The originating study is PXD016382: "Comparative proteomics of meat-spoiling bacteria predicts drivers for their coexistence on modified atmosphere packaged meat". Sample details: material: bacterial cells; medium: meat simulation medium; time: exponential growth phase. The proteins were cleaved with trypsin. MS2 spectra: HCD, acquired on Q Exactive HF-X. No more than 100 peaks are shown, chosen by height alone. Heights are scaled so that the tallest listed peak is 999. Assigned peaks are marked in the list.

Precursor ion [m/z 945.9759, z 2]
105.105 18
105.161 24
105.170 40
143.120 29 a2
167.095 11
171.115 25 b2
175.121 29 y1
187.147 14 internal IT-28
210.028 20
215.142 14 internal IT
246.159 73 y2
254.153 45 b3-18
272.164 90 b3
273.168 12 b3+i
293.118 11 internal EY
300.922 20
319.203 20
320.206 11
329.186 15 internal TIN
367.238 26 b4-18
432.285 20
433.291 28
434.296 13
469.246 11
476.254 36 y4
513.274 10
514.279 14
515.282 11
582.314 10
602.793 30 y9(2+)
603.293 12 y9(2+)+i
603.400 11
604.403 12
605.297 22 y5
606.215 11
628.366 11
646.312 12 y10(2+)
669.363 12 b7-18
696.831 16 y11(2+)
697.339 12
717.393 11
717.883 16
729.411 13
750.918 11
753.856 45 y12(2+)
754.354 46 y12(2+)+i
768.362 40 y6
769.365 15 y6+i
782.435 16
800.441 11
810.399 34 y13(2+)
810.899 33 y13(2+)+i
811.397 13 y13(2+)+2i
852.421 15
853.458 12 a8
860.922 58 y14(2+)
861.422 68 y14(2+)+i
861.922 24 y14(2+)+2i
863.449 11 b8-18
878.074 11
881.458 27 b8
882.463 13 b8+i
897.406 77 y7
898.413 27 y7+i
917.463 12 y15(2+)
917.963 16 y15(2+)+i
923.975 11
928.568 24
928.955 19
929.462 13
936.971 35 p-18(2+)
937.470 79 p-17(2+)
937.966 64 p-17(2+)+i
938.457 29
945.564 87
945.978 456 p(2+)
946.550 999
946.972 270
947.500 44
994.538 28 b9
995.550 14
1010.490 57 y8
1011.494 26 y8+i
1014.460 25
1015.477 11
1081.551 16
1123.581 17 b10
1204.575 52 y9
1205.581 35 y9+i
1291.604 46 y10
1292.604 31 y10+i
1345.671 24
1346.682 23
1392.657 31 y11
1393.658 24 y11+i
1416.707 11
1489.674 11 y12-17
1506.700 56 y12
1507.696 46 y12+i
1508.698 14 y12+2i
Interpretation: GITINTSH(cam)IEYETEAR
Confidence in the match: high, 90%
Next best: none in contention
Modified residues: carbamidomethylation on H8
Molecular formula: C80H127N23O30
Mass error: +13.4 ppm
Share of listed intensity explained: 52%
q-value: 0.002
Stretches of unproven order: T13-E14